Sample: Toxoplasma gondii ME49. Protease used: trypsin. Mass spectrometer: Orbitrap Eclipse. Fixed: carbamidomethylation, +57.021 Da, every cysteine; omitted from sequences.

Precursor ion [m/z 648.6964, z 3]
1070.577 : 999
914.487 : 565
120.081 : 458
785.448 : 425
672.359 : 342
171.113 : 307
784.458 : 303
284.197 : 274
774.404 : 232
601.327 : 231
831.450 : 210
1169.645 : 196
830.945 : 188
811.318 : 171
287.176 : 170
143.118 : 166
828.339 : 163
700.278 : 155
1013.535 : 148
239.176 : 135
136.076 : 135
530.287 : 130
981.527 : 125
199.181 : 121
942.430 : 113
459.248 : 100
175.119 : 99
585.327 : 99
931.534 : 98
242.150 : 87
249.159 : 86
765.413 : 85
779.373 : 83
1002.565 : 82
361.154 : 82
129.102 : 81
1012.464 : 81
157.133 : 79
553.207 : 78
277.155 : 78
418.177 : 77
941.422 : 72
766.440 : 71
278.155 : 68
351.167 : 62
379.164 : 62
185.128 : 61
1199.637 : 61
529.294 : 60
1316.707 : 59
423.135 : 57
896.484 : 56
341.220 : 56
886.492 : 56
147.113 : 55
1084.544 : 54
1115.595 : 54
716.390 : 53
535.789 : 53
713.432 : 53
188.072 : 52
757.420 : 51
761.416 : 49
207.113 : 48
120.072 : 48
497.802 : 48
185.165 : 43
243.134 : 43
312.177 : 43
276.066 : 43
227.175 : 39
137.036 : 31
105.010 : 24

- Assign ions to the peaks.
  m/z 1070.577: y10
m/z 914.487: y8
m/z 120.081: imm. F
m/z 785.448: y7
m/z 672.359: y6
m/z 171.113: b2
m/z 284.197: b3
m/z 774.404: y15²⁺
m/z 601.327: y5
m/z 831.450: y16²⁺ M+1
m/z 1169.645: y11
m/z 830.945: y16²⁺
m/z 143.118: a2
m/z 530.287: y4
m/z 199.181: int. II-CO
m/z 459.248: y3
m/z 175.119: y1
m/z 585.327: y11²⁺
m/z 931.534: b10
m/z 157.133: int. AI-CO
m/z 379.164: int. GSSF
m/z 185.128: int. AI
m/z 1316.707: y12
m/z 896.484: y8-H2O
m/z 535.789: y10²⁺
m/z 757.420: b8-H2O
m/z 243.134: int. EL
m/z 312.177: y2
m/z 227.175: int. II

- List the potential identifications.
  1) VAIIGSSFVGVELAAAFHR, probability 0.99
Apparently also in the isolation window: TALKDIAAFALQFCDMK, 3+, precursor 648.33. Ions: y1 147.113, y2 278.155, y5 700.278, b8 784.458, y6 828.339, y7 941.422, b10 1002.565, y8 1012.464